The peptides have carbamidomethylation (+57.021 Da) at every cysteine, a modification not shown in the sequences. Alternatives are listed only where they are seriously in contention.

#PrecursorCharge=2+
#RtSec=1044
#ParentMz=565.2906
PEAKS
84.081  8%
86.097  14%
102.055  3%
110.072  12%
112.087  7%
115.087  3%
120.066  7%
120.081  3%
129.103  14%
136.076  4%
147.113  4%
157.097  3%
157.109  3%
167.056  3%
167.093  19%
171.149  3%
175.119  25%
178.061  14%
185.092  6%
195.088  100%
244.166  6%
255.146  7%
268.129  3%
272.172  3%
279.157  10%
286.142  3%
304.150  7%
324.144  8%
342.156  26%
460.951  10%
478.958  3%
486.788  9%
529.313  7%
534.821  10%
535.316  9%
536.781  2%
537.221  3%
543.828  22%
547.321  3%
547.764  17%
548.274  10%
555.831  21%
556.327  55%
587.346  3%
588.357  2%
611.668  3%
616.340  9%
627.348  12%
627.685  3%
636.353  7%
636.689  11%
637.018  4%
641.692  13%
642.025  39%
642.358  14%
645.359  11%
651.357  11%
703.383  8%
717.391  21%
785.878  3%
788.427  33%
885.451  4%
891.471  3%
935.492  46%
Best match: GHFATSGVTPR [almost certain]
PTMs: none
Chemical formula: C49H76N16O15
Intensity explained: 45%
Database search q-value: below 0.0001
From protein: Large ribosomal subunit protein uL3 (rplC, Q0RRS1)
Fragment matches:
mz,ion
110.072,imm H
112.087,imm R-NH3
120.081,imm F
129.103,int GV-CO
157.097,int GV
157.109,y1-H2O
167.093,a2
175.119,y1
195.088,b2
255.146,y2-NH3
272.172,y2
324.144,b3-H2O
342.156,b3
529.313,y5
536.781,y10²⁺
616.340,y6
717.391,y7
788.427,y8
935.492,y9

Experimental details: organism=Frankia alni ACN14a. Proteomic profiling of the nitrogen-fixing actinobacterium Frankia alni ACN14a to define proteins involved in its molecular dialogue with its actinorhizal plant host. Sample conditions: strain: ACN14a. Proteolytic enzyme: trypsin. Recorded on Q Exactive.